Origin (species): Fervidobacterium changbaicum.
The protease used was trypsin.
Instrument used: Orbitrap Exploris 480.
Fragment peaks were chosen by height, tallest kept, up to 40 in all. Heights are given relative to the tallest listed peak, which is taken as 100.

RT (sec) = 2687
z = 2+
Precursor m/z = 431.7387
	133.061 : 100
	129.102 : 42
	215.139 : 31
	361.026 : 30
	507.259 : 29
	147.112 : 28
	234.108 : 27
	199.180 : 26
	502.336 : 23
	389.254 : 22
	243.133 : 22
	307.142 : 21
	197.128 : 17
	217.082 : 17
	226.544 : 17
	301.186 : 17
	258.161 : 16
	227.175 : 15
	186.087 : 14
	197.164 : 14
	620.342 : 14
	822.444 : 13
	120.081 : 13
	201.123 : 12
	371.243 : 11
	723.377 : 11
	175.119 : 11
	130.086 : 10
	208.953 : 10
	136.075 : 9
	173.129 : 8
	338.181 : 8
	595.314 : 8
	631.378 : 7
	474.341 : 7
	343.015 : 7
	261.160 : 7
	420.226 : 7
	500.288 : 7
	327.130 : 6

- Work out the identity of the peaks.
  147.112 is y1 +K, 307.142 is y2 +C(cam), 420.226 is y3 +L, 507.259 is y4 +S, 620.342 is y5 +I, 243.133 is b2 +EI, 129.102 is y1-H2O, 130.086 is y1-NH3, 215.139 is a2

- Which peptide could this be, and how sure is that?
  EIISLC(cam)K
Chance of being right: 99%

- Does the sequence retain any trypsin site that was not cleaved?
  There are none.

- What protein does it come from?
  Probable endonuclease 4 (nfo, A0ABX5QS49), residues 170 to 176.